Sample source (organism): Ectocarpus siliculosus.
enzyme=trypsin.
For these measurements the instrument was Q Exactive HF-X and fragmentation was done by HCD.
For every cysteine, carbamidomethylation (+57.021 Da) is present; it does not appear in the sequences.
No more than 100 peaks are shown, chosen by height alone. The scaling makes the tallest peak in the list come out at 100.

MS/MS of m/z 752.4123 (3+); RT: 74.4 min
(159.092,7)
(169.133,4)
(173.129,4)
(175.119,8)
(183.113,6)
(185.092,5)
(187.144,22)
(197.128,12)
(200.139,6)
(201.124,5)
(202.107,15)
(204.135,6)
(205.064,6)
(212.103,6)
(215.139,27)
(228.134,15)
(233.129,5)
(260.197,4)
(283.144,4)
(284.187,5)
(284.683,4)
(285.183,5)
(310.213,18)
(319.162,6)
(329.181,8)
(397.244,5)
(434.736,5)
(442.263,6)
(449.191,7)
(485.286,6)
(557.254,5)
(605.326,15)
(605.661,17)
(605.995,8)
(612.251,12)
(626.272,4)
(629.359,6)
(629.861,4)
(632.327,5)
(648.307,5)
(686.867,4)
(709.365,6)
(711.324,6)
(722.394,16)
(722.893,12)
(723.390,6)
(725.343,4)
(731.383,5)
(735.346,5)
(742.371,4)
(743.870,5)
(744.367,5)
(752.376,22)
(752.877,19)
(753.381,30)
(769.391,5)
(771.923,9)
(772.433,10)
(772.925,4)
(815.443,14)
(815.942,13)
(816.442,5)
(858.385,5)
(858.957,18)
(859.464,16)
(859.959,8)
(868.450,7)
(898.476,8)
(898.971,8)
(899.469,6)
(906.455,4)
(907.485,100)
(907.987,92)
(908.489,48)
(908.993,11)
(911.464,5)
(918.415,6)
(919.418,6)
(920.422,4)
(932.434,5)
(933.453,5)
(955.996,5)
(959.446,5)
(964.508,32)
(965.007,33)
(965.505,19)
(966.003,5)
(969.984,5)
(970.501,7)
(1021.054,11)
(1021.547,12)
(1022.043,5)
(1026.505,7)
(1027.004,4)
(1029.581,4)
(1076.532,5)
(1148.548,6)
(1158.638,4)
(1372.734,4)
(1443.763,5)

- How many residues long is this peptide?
  Length: 22 residues.

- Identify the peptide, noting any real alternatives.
  LTINPSSVADVEGVRDVATALK 99%

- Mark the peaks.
  - 260.197: y2 +LK
- 1029.581: y10
- 1158.638: y11 +E
- 629.359: y12^2 +V
- 1372.734: y13 +D
- 686.867: y13^2
- 1443.763: y14 +A
- 722.394: y14^2
- 771.923: y15^2 +V
- 815.443: y16^2 +S
- 858.957: y17^2 +S
- 907.485: y18^2 +P
- 964.508: y19^2 +N
- 1021.054: y20^2 +I
- 215.139: b2 +LT
- 442.263: b4 +IN
- 898.476: y18-H2O^2
- 955.996: y19-NH3^2
- 197.128: b2-H2O
- 310.213: b3-H2O
- 868.450: b17-NH3^2
- 187.144: a2
- 185.092: internal PS
- 200.139: internal IN-CO
- 212.103: internal NP
- 228.134: internal IN
- 329.181: internal TIN
- 557.254: internal PSSVAD
- 629.861: y12^2 iso1
- 722.893: y14^2 iso1
- 723.390: y14^2 iso2
- 815.942: y16^2 iso1
- 816.442: y16^2 iso2
- 859.464: y17^2 iso1
- 859.959: y17^2 iso2
- 898.971: y18-H2O^2 iso1
- 899.469: y18-H2O^2 iso2
- 907.987: y18^2 iso1
- 908.489: y18^2 iso2
- 908.993: y18^2 iso3
- 965.007: y19^2 iso1
- 965.505: y19^2 iso2
- 966.003: y19^2 iso3
- 1021.547: y20^2 iso1
- 1022.043: y20^2 iso2

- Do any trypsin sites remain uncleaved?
  missed=1; after R15.

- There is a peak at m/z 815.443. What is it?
  The ion y16^2 gives the peak at m/z 815.443; it corresponds to the last 16 residues (SVADVEGVRDVATALK), charge 2+.

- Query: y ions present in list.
  y2, y10, y11, y12, y13, y14, y15, y16, y17, y18, y19 and y20.